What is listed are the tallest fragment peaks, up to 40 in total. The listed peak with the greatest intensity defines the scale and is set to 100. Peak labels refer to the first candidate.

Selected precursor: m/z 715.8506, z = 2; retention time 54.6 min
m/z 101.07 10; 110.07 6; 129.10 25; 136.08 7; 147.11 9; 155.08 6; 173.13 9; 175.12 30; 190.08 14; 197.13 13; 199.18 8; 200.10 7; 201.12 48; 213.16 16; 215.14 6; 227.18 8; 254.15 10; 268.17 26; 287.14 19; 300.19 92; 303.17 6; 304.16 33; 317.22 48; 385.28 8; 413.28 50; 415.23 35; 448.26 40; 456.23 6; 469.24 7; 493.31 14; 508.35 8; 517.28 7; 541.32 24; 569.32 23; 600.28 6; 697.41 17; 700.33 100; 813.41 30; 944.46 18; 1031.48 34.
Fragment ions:
- 700.33: y6
- 201.12: b2
- 1031.48: y9
- 304.16: y2
- 813.41: y7
- 175.12: y1
- 287.14: y2-NH3
- 944.46: y8
- 254.15: b3-H2O
- 101.07: immonium Q
- 173.13: a2
- 469.24: b5-H2O
- 600.28: b6-H2O
Likeliest peptide: ISAQSMLPSPDER
Reliability: 99%
Other candidates: n/a
Modified residues: none
Chemical formula: C59H99N17O22S
Intensity explained: 40%
Backbone bonds with an ion: 7 of 12
Protein match: Helix-turn-helix-domain containing protein, AraC type (Pden_4528, A1BAP8)
Species: Paracoccus denitrificans
Precursor neutral mass: 1429.687 Da

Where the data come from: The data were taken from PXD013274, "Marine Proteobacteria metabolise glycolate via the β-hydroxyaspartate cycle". The sample analysed here came from Paracoccus denitrificans PD1222. Recorded for this sample: strain: PD1222; material: cells; time: mid-exponential phase; extract: SDS lysate, tryptic peptides (SP3). The proteins had been digested by trypsin. Acquisition was done on Q Exactive.